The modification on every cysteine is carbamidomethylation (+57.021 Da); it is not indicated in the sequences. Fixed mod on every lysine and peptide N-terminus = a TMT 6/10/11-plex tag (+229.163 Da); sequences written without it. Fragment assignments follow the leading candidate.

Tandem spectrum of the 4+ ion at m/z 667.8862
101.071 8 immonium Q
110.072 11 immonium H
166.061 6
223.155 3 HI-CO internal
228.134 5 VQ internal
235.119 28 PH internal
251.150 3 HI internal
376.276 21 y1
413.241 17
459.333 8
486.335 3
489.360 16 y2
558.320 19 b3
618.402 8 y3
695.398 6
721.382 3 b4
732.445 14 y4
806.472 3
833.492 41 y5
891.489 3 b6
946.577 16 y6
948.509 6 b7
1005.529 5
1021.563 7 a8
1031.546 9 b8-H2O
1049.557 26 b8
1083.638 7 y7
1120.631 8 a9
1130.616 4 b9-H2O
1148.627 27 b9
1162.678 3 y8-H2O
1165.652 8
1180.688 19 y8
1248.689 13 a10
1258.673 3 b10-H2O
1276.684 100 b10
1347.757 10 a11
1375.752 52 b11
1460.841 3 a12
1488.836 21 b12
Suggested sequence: RGDYLGGTVQVIPHITNEIK (prob. 99%)
Cleavages seen: 16 of 19
Source protein: CTP synthase (pyrG, P65923)
Location: 104-123
Precursor neutral mass: 2667.516 Da
Residues the ladder does not order: R1-D3, L5-G6

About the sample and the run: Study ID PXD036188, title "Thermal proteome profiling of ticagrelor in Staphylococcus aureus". Sample origin: Staphylococcus aureus. Conditions of this sample: tmt mix: ticagrelor doses and temperatures (2D thermal proteome profiling). Proteins were proteolysed with trypsin. Mass spectrometer: Q Exactive.